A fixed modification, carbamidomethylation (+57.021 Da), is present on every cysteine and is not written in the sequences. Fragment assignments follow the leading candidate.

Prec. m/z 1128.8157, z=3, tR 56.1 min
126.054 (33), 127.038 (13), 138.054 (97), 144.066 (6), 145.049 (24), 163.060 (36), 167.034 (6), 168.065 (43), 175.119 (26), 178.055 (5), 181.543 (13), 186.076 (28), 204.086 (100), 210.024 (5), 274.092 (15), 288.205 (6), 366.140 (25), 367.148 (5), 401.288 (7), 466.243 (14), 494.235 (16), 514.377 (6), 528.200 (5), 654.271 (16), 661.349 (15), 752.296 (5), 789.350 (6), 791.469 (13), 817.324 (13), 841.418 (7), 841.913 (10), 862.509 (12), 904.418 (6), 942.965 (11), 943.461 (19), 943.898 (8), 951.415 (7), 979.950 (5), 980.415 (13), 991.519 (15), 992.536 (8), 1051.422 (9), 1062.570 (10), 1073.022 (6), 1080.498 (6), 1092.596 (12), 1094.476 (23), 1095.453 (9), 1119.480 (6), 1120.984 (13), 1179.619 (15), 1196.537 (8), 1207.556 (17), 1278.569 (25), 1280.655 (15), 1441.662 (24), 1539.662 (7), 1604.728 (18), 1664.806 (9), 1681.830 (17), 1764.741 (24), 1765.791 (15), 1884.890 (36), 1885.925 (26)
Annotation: 175.12 y(1) +R | 288.21 y(2) +L | 401.29 y(3) +L | 514.38 y(4) +L | 791.47 y(6) +YN | 862.51 y(7) +A | 1092.60 y(9) +TE | 1179.62 y(10) +S | 138.05 oxonium HexNAc fragment | 144.07 oxonium HexNAc fragment | 168.07 oxonium HexNAc-2H2O | 186.08 oxonium HexNAc-H2O | 204.09 oxonium HexNAc | 366.14 oxonium HexHexNAc | 528.20 oxonium Hex2HexNAc | 841.42 Y0++ | 942.97 Y1++ | 1681.83 Y0 | 1884.89 Y1 | 841.91 Y0++ M+1 | 943.46 Y1++ M+1
Possible peptides:
1) TAN[Glycan:HexNAc2Hex8]DTSTEAYNLLLR: 90%
Chemical formula: C135H222N22O77
Error: +3.6 ppm
Explained intensity: 47%
Cleavages seen: 8 of 14
Order not shown by the fragments: T1-T5, T7-E8, Y10-N11

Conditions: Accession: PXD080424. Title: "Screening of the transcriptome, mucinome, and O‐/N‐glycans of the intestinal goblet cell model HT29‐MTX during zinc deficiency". Taxonomy: Homo sapiens. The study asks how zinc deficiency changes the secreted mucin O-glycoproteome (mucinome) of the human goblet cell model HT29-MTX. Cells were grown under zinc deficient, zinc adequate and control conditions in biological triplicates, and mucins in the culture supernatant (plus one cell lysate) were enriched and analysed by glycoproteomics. For digestion, trypsin was used. Spectra were acquired by HCD fragmentation; the instrument was Orbitrap Eclipse.